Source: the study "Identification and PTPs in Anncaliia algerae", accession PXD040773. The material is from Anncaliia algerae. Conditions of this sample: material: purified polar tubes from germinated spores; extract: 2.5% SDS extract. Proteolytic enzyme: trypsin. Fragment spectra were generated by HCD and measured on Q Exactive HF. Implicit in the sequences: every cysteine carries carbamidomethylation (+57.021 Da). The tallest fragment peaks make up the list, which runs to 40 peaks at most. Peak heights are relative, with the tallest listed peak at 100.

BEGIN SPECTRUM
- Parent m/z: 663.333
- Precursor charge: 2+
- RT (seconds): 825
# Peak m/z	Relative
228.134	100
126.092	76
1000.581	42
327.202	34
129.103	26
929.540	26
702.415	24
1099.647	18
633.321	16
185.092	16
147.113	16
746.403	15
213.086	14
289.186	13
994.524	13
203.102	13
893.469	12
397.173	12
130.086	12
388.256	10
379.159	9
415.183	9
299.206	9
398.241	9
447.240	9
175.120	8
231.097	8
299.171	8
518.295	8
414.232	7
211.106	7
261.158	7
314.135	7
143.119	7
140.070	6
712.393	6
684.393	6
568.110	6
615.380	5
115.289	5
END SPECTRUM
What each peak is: 147.113 -> y1+ +K | 261.158 -> y2+ +N | 518.295 -> y4+ +KE | 633.321 -> y5+ +D | 746.403 -> y6+ +L | 893.469 -> y7+ +F | 447.240 -> y7++ | 994.524 -> y8+ +T | 231.097 -> b2+ +ET | 129.103 -> y1-H2O+ | 130.086 -> y1-NH3+ | 213.086 -> b2-H2O+ | 314.135 -> b3-H2O+ | 415.183 -> b4-H2O+ | 203.102 -> a2+
ID: ETTTFLDKENK
Posterior probability: 0.99
PTMs: none | Formula: C57H92N14O22 | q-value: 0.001 | Species: Anncaliia algerae | Residues the ladder does not order: E1-T2, K8-E9